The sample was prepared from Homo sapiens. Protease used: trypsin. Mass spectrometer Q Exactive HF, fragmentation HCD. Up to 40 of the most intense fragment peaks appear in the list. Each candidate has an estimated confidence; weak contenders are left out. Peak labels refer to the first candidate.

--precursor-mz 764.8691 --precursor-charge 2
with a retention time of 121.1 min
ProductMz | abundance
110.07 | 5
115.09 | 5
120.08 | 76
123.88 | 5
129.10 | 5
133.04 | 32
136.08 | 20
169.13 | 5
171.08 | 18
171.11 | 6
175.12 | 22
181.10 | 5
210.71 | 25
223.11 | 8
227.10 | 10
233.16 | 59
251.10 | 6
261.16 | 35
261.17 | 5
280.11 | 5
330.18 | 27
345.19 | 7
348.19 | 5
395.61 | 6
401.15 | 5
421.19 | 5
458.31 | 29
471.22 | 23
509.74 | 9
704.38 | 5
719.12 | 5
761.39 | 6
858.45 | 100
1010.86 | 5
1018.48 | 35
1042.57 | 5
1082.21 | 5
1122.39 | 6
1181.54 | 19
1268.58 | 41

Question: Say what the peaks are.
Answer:
120.08  F immonium
133.04  C(cam) immonium
136.08  Y immonium
171.11  internal VA
175.12  y1
223.11  internal SY-CO
233.16  a2
251.10  internal SY
261.16  b2
330.18  b3-H2O
348.19  b3
401.15  internal PGMD
458.31  y4
509.74  y9++
704.38  y6
761.39  y7
858.45  y8
1018.48  y9
1181.54  y10
1268.58  y11

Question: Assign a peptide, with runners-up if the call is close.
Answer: FLSYC(cam)PGMDVALR
Match confidence: very high
Also possible: n/a

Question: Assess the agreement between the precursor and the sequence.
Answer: Error in ppm: +1.5 (calculated m/z 764.8680).